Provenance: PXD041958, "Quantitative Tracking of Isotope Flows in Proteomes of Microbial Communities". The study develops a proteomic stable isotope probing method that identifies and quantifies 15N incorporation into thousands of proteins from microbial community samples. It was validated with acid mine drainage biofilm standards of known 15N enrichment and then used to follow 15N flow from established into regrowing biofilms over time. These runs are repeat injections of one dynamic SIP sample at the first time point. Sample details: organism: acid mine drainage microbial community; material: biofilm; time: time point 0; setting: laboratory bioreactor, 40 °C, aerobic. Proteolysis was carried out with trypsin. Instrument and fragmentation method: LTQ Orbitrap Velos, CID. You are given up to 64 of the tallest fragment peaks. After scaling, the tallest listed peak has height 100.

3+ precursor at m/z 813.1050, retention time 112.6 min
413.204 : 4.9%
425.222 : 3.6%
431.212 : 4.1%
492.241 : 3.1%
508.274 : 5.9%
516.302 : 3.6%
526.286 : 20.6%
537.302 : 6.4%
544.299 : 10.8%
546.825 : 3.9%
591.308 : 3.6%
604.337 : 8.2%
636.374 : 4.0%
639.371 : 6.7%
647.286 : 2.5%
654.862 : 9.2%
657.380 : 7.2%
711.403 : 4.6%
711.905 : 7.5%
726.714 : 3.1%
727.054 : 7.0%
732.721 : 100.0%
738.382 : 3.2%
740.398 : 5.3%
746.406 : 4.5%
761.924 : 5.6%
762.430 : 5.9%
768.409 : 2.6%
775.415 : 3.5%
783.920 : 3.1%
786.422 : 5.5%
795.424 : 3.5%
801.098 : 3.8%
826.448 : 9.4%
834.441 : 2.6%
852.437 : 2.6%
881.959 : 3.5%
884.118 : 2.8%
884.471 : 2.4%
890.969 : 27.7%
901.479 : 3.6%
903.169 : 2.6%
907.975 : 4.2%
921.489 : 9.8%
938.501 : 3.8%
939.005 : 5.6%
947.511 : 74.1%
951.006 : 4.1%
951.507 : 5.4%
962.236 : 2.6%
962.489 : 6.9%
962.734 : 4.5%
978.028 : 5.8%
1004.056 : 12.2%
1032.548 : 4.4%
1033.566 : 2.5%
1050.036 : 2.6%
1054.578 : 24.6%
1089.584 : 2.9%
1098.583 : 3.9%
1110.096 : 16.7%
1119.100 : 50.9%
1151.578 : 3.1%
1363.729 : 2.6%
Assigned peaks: 537.302 [y4] | 636.374 [y5 +V] | 546.825 [y9 2+] | 604.337 [y10 2+ +D] | 654.862 [y11 2+ +T] | 711.403 [y12 2+ +L] | 761.924 [y13 2+ +T] | 826.448 [y14 2+ +E] | 890.969 [y15 2+ +E] | 947.511 [y16 2+ +L] | 1004.056 [y17 2+ +I] | 1054.578 [y18 2+ +T] | 1119.100 [y19 2+ +E] | 746.406 [y19 3+] | 431.212 [b4] | 544.299 [b5 +I] | 657.380 [b6 +L] | 786.422 [b7 +E] | 901.479 [b16 2+] | 951.006 [b17 2+ +V] | 1032.548 [b18 2+ +Y] | 881.959 [y15-H2O 2+] | 938.501 [y16-H2O 2+] | 939.005 [y16-NH3 2+] | 1110.096 [y19-H2O 2+] | 413.204 [b4-H2O] | 526.286 [b5-H2O] | 639.371 [b6-H2O] | 768.409 [b7-H2O] | 516.302 [a5] | 711.905 [y12 2+ isotope] | 762.430 [y13 2+ isotope] | 951.507 [b17 2+ isotope]
Sequence: SLETILEETLTDTQKVVYINK - 0.99
Modified residues: none
Theoretical neutral mass: 2436.2999 Da
Share of listed intensity explained: 63%
Precursor neutral mass: 2436.293 Da
Residues the ladder does not order: S1-L2, T13-V16, I19-K21